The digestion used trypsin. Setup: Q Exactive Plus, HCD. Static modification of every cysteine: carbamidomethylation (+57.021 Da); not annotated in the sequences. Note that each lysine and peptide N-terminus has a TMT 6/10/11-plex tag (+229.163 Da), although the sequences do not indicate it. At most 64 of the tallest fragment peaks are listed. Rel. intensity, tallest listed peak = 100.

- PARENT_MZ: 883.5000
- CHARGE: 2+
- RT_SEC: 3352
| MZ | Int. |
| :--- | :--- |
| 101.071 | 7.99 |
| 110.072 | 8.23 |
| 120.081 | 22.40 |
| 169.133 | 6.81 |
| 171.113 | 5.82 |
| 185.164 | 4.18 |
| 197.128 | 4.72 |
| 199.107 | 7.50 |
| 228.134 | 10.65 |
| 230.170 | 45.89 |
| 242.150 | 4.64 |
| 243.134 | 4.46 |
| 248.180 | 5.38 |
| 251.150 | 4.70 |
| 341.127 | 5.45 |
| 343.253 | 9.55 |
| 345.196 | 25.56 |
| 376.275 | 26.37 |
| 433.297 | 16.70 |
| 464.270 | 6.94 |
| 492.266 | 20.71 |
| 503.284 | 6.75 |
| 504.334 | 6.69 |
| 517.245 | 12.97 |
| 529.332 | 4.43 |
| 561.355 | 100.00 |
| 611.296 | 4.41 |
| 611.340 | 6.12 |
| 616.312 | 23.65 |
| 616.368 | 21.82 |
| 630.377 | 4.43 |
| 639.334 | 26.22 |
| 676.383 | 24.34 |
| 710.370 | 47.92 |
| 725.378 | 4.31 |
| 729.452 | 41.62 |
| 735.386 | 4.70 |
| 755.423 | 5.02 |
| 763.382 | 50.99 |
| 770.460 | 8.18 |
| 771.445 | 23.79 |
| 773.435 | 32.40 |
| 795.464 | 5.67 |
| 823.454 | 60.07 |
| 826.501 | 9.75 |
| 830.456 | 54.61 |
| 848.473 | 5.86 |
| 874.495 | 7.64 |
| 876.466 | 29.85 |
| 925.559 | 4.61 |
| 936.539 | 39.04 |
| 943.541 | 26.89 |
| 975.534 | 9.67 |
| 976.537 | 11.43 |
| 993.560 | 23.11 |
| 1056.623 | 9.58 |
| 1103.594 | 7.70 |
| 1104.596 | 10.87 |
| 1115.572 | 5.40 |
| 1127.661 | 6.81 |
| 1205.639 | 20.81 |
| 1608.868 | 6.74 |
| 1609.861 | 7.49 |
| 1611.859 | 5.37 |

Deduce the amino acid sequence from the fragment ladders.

Charge 2+ and m/z 883.5000 put the neutral mass of the precursor at 1764.985 Da.

y ladder as read from the C-terminus, with water plus a proton (19.018) as the base:
y1 376.275: +357.257 = K(+229.16)
y2 433.297: +57.022 = G
y3 504.334: +71.037 = A
y4 561.355: +57.021 = G
y5 676.383: +115.028 = a gap consistent with D
y6 773.435: +97.052 = P
y7 830.456: +57.021 = G
y8 943.541: +113.085 = L/I
y9 1056.623: +113.082 = L/I
y10 1127.661: +71.038 = A
Last y ion to whole peptide (MH+): 638.33 = a gap of unknown composition

b ladder, starting at 1.007 for a proton, read from the N-terminus:
b1 345.196: +344.189 = D with the terminal +229.16
b2 492.266: +147.070 = F
b3 639.334: +147.068 = F
b4 710.370: +71.036 = A
b5 823.454: +113.084 = L/I
b6 936.539: +113.085 = L/I
b7 993.560: +57.021 = G
b9 1205.639: +212.079 = a gap (could be D + P, in either order)

Together the steps give DFFALLGP[gap 115.028]GAGK, with each open stretch written as its mass. I and L are not distinguished.

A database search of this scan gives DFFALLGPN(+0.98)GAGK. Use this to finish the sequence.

N(+0.98) weighs 115.027, for the gap of 115.028.
Calculated mass 1764.982 Da; observed 1764.985 Da.

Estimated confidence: secure, 99%
Ion assignments:
y1 376.275
y2 433.297
y3 504.334
y4 561.355
y5 676.383
y6 773.435
y7 830.456
y8 943.541
y9 1056.623
y10 1127.661
b1 345.196
b2 492.266
b3 639.334
b4 710.370
b5 823.454
b6 936.539
b7 993.560
b9 1205.639
a2 464.270
a3 611.340
a5 795.464
parent-H2O 2+ 874.495
internal LG 171.113
imm(F) 120.081
tag ion 230.170